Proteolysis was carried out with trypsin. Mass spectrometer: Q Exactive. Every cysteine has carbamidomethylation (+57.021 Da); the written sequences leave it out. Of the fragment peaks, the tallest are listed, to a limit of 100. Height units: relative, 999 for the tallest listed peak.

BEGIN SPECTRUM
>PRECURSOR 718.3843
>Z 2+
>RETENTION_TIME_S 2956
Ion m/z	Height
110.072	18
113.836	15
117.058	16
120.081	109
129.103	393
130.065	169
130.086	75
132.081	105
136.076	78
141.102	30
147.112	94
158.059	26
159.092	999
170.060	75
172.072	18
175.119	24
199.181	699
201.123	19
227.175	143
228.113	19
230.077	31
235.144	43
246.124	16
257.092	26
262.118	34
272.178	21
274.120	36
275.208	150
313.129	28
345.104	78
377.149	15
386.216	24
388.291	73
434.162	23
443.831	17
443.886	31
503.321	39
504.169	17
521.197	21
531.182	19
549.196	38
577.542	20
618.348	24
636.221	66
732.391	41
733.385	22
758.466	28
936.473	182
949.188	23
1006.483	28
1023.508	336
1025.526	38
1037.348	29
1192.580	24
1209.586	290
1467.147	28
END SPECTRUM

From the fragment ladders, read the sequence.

Converting the precursor at m/z 718.3843 (2+) to neutral mass gives 1434.754 Da.

Stepping through the y ions from the C-terminus, beginning from water plus a proton (19.018):
y1 147.112: +128.094 = K
y2 275.208: +128.096 = K
y3 388.291: +113.083 = L/I
y4 503.321: +115.030 = D
y5 618.348: +115.027 = D
y6 732.391: +114.043 = N
y8 936.473: +204.082 = a gap that fits F + G (order open)
y9 1023.508: +87.035 = S
y10 1209.586: +186.078 = W
What is left from the last y ion to MH+: 226.18 = tentatively L/I + L/I

What the steps support is [226.18 Da]WS[204.082 Da]NDDLKK; they leave the rest open. Mass does not tell L from I, so L stands for either.

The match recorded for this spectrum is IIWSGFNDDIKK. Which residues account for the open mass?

- II: calculated 226.168, observed 226.18
- GF: calculated 204.090, observed 204.082
Peptide mass: 1434.751 Da (calculated).

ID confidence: 99%
Peaks accounted for: 120.08 F immonium; 129.10 y1-H2O; 130.09 y1-NH3; 147.11 y1; 159.09 W immonium; 199.18 a2; 227.18 b2; 230.08 internal-ND; 246.12 internal-WS-CO; 262.12 internal-FN; 274.12 internal-WS; 275.21 y2; 345.10 internal-NDD; 388.29 y3; 503.32 y4; 618.35 y5; 732.39 y6; 936.47 y8; 1006.48 y9-NH3; 1023.51 y9; 1192.58 y10-NH3; 1209.59 y10